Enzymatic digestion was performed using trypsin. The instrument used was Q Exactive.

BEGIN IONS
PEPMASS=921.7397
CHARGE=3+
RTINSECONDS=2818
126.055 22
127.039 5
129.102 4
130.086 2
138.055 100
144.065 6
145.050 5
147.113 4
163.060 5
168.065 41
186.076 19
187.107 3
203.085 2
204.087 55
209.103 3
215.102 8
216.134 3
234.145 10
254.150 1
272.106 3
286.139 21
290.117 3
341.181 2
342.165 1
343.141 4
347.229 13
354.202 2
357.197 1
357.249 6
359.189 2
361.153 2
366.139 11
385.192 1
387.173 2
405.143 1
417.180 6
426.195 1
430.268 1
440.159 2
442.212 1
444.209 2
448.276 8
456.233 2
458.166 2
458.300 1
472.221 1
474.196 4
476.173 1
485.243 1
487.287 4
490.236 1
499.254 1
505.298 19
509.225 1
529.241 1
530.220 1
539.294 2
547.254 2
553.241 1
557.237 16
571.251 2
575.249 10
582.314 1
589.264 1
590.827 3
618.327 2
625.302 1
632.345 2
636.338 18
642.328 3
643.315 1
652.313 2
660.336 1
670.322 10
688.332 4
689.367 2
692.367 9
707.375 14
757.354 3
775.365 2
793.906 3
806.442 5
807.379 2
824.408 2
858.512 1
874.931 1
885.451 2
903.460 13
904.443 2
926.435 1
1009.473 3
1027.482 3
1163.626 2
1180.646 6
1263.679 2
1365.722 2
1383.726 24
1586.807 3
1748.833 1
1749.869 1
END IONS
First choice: HAN(+1581.56)WTLTPLK via the M+1 peak - strong
Theoretical neutral mass: 2761.1951 Da; Matched intensity: 49%; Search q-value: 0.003; Residues whose order the peaks leave open: H1-A2, T5-L6, P8-L9
Ions assigned:
129.10,y1-H2O
130.09,y1-NH3
138.06,HexNAc fragment
144.07,HexNAc fragment
147.11,y1
168.07,HexNAc-2H2O
186.08,HexNAc-H2O
204.09,HexNAc
209.10,b2
357.25,y3
366.14,HexHexNAc
458.30,y4
509.23,b4
590.83,Y0++
692.37,Y1++
793.91,Y2++
807.38,b7-NH3
824.41,b7
858.51,y7
874.93,Y3++
904.44,b8-NH3
1180.65,Y0
1383.73,Y1
1586.81,Y2